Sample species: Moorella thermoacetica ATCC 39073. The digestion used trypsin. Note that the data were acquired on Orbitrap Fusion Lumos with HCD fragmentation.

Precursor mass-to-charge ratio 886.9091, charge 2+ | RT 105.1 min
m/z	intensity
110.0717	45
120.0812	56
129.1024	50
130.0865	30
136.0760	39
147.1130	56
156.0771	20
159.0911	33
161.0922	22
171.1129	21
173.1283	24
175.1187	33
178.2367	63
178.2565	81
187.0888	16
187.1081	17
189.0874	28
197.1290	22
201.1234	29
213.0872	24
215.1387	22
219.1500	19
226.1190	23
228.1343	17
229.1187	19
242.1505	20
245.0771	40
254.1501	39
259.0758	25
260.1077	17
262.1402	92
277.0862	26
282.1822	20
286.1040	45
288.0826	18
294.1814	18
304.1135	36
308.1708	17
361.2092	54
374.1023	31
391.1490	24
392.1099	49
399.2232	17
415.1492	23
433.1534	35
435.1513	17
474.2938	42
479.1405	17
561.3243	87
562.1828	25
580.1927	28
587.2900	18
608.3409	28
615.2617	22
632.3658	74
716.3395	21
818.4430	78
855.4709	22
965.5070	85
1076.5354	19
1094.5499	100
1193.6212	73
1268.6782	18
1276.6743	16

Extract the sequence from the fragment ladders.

The precursor, m/z 886.9091 with charge state 2+, has neutral mass 1771.804 Da.

Stepping through the y ions from the C-terminus, beginning from water plus a proton (19.018):
y1 147.1130: +128.0952 = K
y2 262.1402: +115.0272 = D
y3 361.2092: +99.0690 = V
y4 474.2938: +113.0846 = L/I
y5 561.3243: +87.0305 = S
y6 632.3658: +71.0415 = A
y7 818.4430: +186.0772 = W
y8 965.5070: +147.0640 = F
y9 1094.5499: +129.0429 = E
y10 1193.6212: +99.0713 = V
From the final y ion to the full peptide (MH+): 579.19 = a gap, left open

b fragments, read from the N-terminus, starting with one proton (1.007):
b2 189.0874: +188.0801 = maybe G + M, or S + T; order not shown
b3 304.1135: +115.0261 = D
b4 433.1534: +129.0399 = E
b5 580.1927: +147.0393 = M(+15.99)

Partial sequence: [188.0801 Da]DEM[+15.9949]VEFWASLVDK. Any L could be I.

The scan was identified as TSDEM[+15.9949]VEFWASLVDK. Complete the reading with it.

188.0801 Da is TS, whose residues add up to 188.080.
The whole peptide comes to 1771.797 Da, against 1771.804 measured.

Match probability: 99%
Fragment annotation:
- y9, 1094.5499
- y2, 262.1402
- y5, 561.3243
- y8, 965.5070
- y7, 818.4430
- y6, 632.3658
- y10, 1193.6212
- y1, 147.1130
- immonium F, 120.0812
- y3, 361.2092
- y1-H2O, 129.1024
- internal DEM[+15.9949], 392.1099
- b3-H2O, 286.1040
- y4, 474.2938
- internal DE, 245.0771
- b3, 304.1135
- b4, 433.1534
- immonium W, 159.0911
- internal DEM[+15.9949]-H2O, 374.1023
- y1-NH3, 130.0865
- internal SL, 201.1234
- b5, 580.1927
- b2, 189.0874
- internal EM[+15.9949], 277.0862
- b5-H2O, 562.1828
- internal EM[+15.9949]-H2O, 259.0758
- internal SL-CO, 173.1283
- b4-H2O, 415.1492
- b6-CH4SO, 615.2617
- a2, 161.0922
- internal VE, 229.1187
- y9-H2O, 1076.5354